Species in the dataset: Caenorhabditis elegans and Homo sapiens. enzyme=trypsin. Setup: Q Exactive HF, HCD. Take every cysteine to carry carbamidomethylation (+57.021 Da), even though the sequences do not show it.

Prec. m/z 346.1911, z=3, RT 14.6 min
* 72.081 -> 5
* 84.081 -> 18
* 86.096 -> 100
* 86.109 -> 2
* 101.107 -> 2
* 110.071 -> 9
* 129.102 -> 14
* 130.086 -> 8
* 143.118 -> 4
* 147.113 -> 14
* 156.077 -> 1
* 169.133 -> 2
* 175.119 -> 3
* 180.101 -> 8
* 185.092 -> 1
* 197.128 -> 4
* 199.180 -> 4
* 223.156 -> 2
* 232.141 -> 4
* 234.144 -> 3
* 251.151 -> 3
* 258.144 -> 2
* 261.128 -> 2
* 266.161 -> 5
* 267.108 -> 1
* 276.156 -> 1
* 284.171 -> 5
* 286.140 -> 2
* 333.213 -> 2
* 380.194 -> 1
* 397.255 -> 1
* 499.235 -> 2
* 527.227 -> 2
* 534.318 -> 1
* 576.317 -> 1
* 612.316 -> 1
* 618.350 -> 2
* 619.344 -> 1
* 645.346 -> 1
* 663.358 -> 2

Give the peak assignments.
immonium K-NH3 at 84.081, immonium L/I at 86.096, immonium K at 101.107, immonium H at 110.071, y1-H2O at 129.102, y1-NH3 at 130.086, y1 at 147.113, a2 at 199.180, int HI-CO at 223.156, int HI at 251.151, int LM(+15.99) at 261.128, y2-H2O at 266.161, int EH at 267.108, y2 at 284.171, int EHI at 380.194, y3 at 397.255, int LM(+15.99)EH at 527.227, y4 at 534.318, b5-CH4SO at 576.317, y5-H2O at 645.346, y5 at 663.358

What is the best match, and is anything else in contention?
1. ILM(+15.99)EHIHK (99%)

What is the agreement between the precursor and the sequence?
From the calculated m/z, 346.1918, an error of -2.0 ppm follows.